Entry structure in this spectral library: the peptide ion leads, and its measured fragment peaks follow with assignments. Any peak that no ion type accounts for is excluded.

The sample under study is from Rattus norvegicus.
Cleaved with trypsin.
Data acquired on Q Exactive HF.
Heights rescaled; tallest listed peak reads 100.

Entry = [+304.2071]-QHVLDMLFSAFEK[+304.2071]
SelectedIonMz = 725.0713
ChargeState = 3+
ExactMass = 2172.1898
MZ,INTENSITY,assignment
120.08,12,imm F
451.32,15,y1
570.33,24,b2
580.36,12,y2
669.40,20,b3
727.43,15,y3
782.48,8,b4
885.50,11,y5
897.51,100,b5
1000.56,8,a6
1028.55,23,b6
1032.57,8,y6
1141.64,11,b7
Posterior probability: 99%

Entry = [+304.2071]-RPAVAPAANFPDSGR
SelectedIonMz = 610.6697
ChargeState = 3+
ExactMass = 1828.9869
MZ,INTENSITY,assignment
120.08,12,imm F
169.10,6,int(PA)
175.12,8,y1
319.17,40,y3
514.23,5,y5-NH3
531.25,21,y5
612.38,11,b3-NH3
678.32,8,y6
711.45,6,b4-NH3
771.52,11,a5
782.48,9,b5-NH3
792.36,10,y7
799.51,12,b5
863.40,12,y8
896.56,5,b6
934.44,10,y9
939.61,8,a7
967.60,13,b7
1010.64,7,a8
1031.49,28,y10
1038.64,14,b8
1102.53,10,y11
1124.69,7,a9
1152.68,39,b9
1299.75,11,b10
1369.69,24,y14
1511.83,12,b12
1830.00,100,precursor
Posterior probability: 99%

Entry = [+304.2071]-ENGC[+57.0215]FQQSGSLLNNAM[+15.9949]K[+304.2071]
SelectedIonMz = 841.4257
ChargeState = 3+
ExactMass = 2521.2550
MZ,INTENSITY,assignment
120.08,44,imm F
276.13,14,int(FQ)
305.21,19,whole tag
434.26,14,b1
451.32,55,y1
534.36,24,y2-CH4SO
548.30,10,b2
598.36,30,y2
605.32,18,b3
605.39,20,y3-CH4SO
669.39,28,y3
719.44,16,y4-CH4SO
737.36,15,a4
765.35,100,b4
783.44,20,y4
833.48,32,y5-CH4SO
880.45,12,y5-NH3
884.43,17,a5
897.48,34,y5
912.42,72,b5
946.57,14,y6-CH4SO
1010.56,18,y6
1040.48,78,b6
1168.54,48,b7
1255.57,29,b8
1381.61,22,b10-H2O
1399.62,11,b10
Posterior probability: 99%